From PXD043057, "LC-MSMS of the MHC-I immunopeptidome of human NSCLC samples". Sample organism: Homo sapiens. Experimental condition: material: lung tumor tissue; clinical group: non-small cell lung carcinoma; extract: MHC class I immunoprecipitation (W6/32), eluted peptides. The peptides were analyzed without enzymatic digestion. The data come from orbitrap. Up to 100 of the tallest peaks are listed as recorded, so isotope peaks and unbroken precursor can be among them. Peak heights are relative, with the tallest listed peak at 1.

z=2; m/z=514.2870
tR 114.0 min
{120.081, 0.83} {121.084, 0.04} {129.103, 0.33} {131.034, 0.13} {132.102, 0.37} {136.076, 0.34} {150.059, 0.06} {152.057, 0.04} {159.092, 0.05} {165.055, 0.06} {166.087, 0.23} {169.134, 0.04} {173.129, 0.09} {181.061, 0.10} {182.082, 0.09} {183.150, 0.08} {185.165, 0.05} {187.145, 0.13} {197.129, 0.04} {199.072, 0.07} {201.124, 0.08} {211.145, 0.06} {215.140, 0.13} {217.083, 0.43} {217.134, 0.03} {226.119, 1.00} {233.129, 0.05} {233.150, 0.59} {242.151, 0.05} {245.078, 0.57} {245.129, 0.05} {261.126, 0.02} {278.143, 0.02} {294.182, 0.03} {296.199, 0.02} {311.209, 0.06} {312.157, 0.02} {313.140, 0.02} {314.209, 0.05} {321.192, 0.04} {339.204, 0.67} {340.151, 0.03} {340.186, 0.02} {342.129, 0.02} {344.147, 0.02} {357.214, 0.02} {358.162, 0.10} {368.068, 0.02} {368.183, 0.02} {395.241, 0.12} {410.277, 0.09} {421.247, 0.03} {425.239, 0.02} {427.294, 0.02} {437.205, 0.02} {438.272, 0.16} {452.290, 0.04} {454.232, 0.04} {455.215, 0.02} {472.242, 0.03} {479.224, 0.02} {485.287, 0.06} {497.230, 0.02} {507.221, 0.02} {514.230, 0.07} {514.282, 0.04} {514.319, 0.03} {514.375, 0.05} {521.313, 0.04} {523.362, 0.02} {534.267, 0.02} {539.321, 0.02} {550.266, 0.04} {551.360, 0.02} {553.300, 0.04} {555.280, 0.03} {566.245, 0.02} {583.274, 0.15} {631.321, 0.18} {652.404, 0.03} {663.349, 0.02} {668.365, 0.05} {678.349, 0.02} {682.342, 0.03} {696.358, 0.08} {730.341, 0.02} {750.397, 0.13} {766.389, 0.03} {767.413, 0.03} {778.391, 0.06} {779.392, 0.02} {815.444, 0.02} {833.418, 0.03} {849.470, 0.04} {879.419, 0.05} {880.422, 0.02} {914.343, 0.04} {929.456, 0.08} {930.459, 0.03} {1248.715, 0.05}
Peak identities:
m/z 132.10: y1
m/z 233.15: y2
m/z 245.08: b2
m/z 358.16: b3
m/z 455.22: b4
m/z 583.27: b5
m/z 696.36: b6
m/z 215.14: y2-H2O
m/z 314.21: y3-H2O
m/z 427.29: y4-H2O
m/z 652.40: y6-H2O
m/z 340.15: b3-H2O
m/z 437.21: b4-H2O
m/z 566.25: b5-NH3
m/z 678.35: b6-H2O
m/z 217.08: a2
m/z 555.28: a5
m/z 668.37: a6
m/z 339.20: int. LPQ
m/z 340.19: int. ELP
m/z 438.27: int. PQLV
m/z 452.29: int. LPQL
m/z 539.32: int. PQLVT
Likeliest peptide: DELPQLVTL (99%)
PTMs: none
Elemental formula: C46H78N10O16
Monoisotopic mass: 1026.5597 Da
Share of listed intensity explained: 37%
Bonds covered: 7 of 8
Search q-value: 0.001
Protein: Fibronectin (FN1, P02751)
Location: 2083-2091
Protein's organism: Homo sapiens
Precursor neutral mass: 1026.559 Da
Residues whose order the peaks leave open: D1-E2